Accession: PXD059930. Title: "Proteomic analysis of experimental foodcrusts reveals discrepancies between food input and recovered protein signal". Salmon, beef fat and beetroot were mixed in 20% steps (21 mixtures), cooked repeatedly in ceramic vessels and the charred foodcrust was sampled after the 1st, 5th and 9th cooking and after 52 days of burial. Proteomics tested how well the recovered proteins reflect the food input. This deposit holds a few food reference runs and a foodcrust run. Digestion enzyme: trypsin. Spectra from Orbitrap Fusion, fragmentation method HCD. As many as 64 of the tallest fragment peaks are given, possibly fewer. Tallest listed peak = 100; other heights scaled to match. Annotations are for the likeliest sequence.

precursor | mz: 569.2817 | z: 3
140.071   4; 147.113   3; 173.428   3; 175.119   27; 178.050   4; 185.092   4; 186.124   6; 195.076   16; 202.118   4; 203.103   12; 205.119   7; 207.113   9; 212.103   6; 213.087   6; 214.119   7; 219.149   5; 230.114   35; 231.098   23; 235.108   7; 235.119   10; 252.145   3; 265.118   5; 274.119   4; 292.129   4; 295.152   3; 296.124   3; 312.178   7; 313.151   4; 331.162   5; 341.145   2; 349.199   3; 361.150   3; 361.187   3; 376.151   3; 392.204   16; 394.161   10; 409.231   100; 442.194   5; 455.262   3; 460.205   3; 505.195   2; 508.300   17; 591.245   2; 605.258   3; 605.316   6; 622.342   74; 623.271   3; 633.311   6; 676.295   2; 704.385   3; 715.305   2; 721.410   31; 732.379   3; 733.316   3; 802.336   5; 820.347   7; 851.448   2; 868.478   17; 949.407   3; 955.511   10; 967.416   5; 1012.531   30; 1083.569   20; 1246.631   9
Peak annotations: y1 = 175.119 | VN-CO internal = 186.124 | a2 = 202.118 | TE-CO internal = 203.103 | y3++ = 205.119 | YA-CO internal = 207.113 | b2-H2O = 212.103 | b2-NH3 = 213.087 | VN internal = 214.119 | b2 = 230.114 | TE internal = 231.098 | YA internal = 235.108 | PH internal = 235.119 | YAG internal = 292.129 | y2-NH3 = 295.152 | y2 = 312.178 | b3-H2O = 313.151 | b3 = 331.162 | FVN internal = 361.187 | TEY-H2O internal = 376.151 | y3-NH3 = 392.204 | TEY internal = 394.161 | y3 = 409.231 | b4-H2O = 442.194 | b4 = 460.205 | y4 = 508.300 | b5-H2O = 605.258 | y5-NH3 = 605.316 | y5 = 622.342 | b5 = 623.271 | b6-H2O = 676.295 | y6-NH3 = 704.385 | y6 = 721.410 | b7-H2O = 733.316 | b8-H2O = 820.347 | y7-NH3 = 851.448 | y7 = 868.478 | y8 = 955.511 | b9-H2O = 967.416 | y9 = 1012.531 | y10 = 1083.569 | y11 = 1246.631
Proposed sequence: TQTEYAGSFVNVPHR (0.99)
PTMs: none
Precursor mass error: +0.8 ppm
Explained intensity: 86%
Backbone bonds with an ion: 13 of 14
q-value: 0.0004
Protein match: PPO (A0A0U2DXN3)
Taxon: Beta vulgaris